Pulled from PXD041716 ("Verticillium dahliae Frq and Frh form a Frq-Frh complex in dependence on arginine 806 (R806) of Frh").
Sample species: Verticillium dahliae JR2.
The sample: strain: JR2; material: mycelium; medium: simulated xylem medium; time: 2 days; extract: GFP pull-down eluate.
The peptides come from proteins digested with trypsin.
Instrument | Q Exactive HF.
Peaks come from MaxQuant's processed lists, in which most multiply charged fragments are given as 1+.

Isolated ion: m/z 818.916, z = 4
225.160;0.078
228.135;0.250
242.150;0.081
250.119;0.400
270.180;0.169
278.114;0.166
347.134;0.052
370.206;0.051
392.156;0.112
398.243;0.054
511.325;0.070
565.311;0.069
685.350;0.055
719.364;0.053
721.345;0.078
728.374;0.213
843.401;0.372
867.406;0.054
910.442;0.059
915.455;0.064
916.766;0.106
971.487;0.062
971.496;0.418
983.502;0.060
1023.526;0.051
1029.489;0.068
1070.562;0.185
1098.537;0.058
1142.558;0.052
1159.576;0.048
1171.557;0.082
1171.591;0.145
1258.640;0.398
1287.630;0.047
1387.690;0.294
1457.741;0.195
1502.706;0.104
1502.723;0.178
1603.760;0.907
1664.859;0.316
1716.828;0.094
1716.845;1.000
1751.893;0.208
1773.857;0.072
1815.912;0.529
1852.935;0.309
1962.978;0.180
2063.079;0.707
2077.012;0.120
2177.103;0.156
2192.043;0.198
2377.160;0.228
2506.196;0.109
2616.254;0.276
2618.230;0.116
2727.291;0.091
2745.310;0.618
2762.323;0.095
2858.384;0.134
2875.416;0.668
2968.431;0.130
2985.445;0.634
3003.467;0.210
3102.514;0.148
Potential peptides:
#1 GLVQLQQEK[Carbamidomethyl]DNFVITDESTVKDYYNIR | 50%
#2 GLVQLQQE[Carbamidomethyl]KDNFVITDESTVKDYYNIR | 25%
#3 GLVQLQQEKD[Carbamidomethyl]NFVITDESTVKDYYNIR | 15%
Same sequence; the site is what is uncertain.
Fragment annotation for the first candidate: y4 (565.31), y5 (728.37), y6 (843.40), y7 (971.50), y8 (1070.56), y9 (1171.59), y10 (1258.64), y11 (1387.69), y12 (1502.71), y13 (1603.76), y14 (1716.85), y15 (1815.91), y16 (1962.98), y17 (2077.01), y18 (2192.04), y19 (2377.16), y20 (2506.20), y22 (2762.32), y23 (2875.42), y24 (3003.47), y25 (3102.51), b3 (270.18), b4 (398.24), b5 (511.33), b12 (1457.74), b25 (2985.45), y11-18^2+ (685.35), y21-18 (2616.25), y22-17 (2745.31), y23-17 (2858.38), b20-18^2+ (1142.56), b25-17 (2968.43), int VQ (228.14), int QL (242.15), int YN-28 (250.12), int YN (278.11), int QLQ (370.21)